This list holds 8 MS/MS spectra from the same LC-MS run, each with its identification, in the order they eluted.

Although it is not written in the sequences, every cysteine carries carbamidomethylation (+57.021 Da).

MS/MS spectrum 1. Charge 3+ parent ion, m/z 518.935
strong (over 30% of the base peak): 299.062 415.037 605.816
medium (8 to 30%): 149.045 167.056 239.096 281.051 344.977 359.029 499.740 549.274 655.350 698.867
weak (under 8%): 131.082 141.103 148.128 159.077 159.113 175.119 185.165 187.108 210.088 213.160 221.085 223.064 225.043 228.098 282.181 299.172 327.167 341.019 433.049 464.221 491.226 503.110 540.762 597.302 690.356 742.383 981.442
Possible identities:
1. ASSALVVCGGQGHRR - probable, 90%
Formula: C62H107N25O20S
Theoretical neutral mass: 1553.7845 Da
Matched intensity: 12%
Peak identities: 131.082 = a_2 | 159.077 = b_2 | 175.119 = y_1 | 228.098 = b_3-H2O | 464.221 = y_8 2+ | 655.350 = y_12 2+ | 690.356 = y_13-NH3 2+ | 698.867 = y_13 2+ | 742.383 = y_14 2+

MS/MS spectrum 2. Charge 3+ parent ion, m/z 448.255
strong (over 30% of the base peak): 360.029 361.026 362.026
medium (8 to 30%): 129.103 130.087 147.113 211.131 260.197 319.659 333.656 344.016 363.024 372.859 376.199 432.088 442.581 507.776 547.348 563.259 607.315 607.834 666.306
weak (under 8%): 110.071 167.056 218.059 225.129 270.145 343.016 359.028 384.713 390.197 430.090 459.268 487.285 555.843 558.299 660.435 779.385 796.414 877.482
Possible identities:
1. KVTHGCIVSTIK - secure, 99%
Formula: C58H103N17O17S
Theoretical neutral mass: 1341.7439 Da
Matched intensity: 38%
Peak identities: 110.071 = Imm-H | 129.103 = y_1-H2O | 130.087 = y_1-NH3 | 147.113 = y_1 | 225.129 = b_4-NH3 2+ | 260.197 = y_2 | 333.656 = b_6-NH3 2+ | 390.197 = b_7-NH3 2+ | 442.581 = prec-NH3 3+ | 507.776 = y_9 2+ | 547.348 = y_5 | 558.299 = y_10 2+ | 607.834 = y_11 2+ | 660.435 = y_6 | 666.306 = b_6-NH3 | 779.385 = b_7-NH3 | 796.414 = b_7 | 877.482 = y_8

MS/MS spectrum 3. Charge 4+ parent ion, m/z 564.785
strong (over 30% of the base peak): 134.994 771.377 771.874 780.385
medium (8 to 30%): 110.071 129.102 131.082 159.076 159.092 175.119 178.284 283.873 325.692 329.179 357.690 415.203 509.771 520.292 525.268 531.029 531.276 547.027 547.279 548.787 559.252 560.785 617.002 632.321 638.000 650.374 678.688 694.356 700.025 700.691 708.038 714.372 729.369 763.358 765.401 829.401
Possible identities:
1. ASWTRPEKQETLDGHM[Oxidation]VVR - probable, 90%
Formula: C96H154N30O31S
Theoretical neutral mass: 2255.1117 Da
Matched intensity: 39%
Peak identities: 110.071 = Imm-H | 131.082 = a_2 | 159.076 = b_2 | 159.092 = Imm-W | 175.119 = y_1 | 325.692 = y_6-CH4SO 2+ | 329.179 = y_5 2+ | 357.690 = y_6 2+ | 415.203 = y_7 2+ | 520.292 = y_4 | 525.268 = y_17 4+ | 547.027 = y_18 4+ | 547.279 = y_18 4+ 13C | 548.787 = prec-CH4SO 4+ | 638.000 = y_16 3+ | 650.374 = y_6-CH4SO | 700.025 = y_17 3+ | 714.372 = y_6 | 765.401 = y_7-CH4SO | 829.401 = y_7

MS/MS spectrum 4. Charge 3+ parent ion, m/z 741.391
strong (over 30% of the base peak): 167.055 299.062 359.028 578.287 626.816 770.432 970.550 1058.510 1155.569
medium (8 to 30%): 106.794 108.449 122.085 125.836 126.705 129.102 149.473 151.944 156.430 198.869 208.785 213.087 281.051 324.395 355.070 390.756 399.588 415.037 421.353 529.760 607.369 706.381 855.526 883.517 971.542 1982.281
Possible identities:
1. RHTVLYISPPPEDLLDNSR - probable, 90%
Formula: C98H156N28O31
Theoretical neutral mass: 2221.1491 Da
Matched intensity: 39%
Peak identities: 529.760 = y_9 2+ | 578.287 = y_10 2+ | 607.369 = b_5 | 626.816 = y_11 2+ | 770.432 = b_6 | 855.526 = a_7 | 883.517 = b_7 | 970.550 = b_8 | 1058.510 = y_9 | 1155.569 = y_10

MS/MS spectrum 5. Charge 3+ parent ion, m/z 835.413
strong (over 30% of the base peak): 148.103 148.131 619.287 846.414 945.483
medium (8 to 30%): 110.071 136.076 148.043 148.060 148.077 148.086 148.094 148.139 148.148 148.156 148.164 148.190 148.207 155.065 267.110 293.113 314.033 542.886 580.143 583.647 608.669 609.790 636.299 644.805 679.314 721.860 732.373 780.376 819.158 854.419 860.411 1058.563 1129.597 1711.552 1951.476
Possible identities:
1. NKHEM[Oxidation]VVYEAASAIVNLPGCSAK - probable, 90%
Formula: C107H174N30O35S2
Theoretical neutral mass: 2503.2199 Da
Matched intensity: 45%
Peak identities: 110.071 = Imm-H | 136.076 = Imm-Y | 267.110 = int HE | 293.113 = int YE | 619.287 = y_6 | 636.299 = b_11-NH3 2+ | 644.805 = b_11 2+ | 679.314 = b_12-H2O 2+ | 732.373 = y_7 | 780.376 = b_14 2+ | 846.414 = y_8 | 854.419 = b_7 | 945.483 = y_9 | 1058.563 = y_10 | 1129.597 = y_11

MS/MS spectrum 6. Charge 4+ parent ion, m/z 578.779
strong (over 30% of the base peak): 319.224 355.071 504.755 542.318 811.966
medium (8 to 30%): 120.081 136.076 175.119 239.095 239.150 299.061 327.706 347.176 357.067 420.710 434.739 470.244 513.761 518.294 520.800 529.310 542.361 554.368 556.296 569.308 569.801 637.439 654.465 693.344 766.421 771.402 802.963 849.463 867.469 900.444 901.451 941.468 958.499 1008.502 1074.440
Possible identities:
1. RHLGNDFVSIVYNDSGEDFK - probable, 90%
Formula: C102H150N28O34
Theoretical neutral mass: 2311.0869 Da
Matched intensity: 18%
Peak identities: 120.081 = Imm-F | 136.076 = Imm-Y | 347.176 = b_6 2+ | 420.710 = b_7 2+ | 470.244 = b_8 2+ | 504.755 = b_9-H2O 2+ | 513.761 = b_9 2+ | 693.344 = b_6 | 1008.502 = b_9-H2O | 1074.440 = y_9

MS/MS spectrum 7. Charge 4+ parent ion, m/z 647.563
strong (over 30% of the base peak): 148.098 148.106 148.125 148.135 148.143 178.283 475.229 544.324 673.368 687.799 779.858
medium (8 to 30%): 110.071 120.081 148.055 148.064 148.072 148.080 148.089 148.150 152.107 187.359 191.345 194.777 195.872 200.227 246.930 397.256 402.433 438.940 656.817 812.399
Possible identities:
1. IAHDIFDHIYSMDENLEFHIK - probable, 90%
Formula: C118H171N29O35S
Theoretical neutral mass: 2586.2213 Da
Matched intensity: 33%
Peak identities: 110.071 = Imm-H | 120.081 = Imm-F | 397.256 = y_3 | 475.229 = b_8 2+ | 544.324 = y_4 | 656.817 = b_11 2+ | 673.368 = y_5 | 779.858 = b_13 2+ | 812.399 = b_7

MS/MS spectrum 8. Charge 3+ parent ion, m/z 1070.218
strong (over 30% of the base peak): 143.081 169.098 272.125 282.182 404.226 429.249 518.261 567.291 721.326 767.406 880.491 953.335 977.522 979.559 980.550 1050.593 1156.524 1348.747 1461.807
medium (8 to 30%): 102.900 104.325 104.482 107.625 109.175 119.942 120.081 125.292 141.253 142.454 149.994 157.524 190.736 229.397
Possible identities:
1. AAEVFFETFNVPALFISM[Oxidation]QAVLSLYATGR - probable, 90%
Formula: C150H226N34O42S
Theoretical neutral mass: 3207.6315 Da
Matched intensity: 65%
Peak identities: 120.081 = Imm-F | 143.081 = b_2 | 169.098 = int PA | 272.125 = b_3 | 282.182 = int PAL | 404.226 = y_4 | 429.249 = int PALF | 518.261 = b_5 | 567.291 = y_5 | 767.406 = y_7 | 880.491 = y_8 | 977.522 = y_18 2+ | 979.559 = y_9 | 1050.593 = y_10 | 1156.524 = b_10 | 1461.807 = y_14-CH4SO

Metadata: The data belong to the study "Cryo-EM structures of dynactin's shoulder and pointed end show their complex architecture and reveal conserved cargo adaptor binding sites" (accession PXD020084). Material from Homo sapiens was analysed. Sample conditions: run type: fraction series; material: purified dynactin complex from brain; treatment: BS3 crosslinking; dose: 1.5 mM BS3; time: 2 hours crosslinking at 4 °C; extract: strong cation exchange crosslink enrichment; fraction: SCX fractions 22-23. The protease here was trypsin. Spectra were acquired on Orbitrap Fusion Lumos.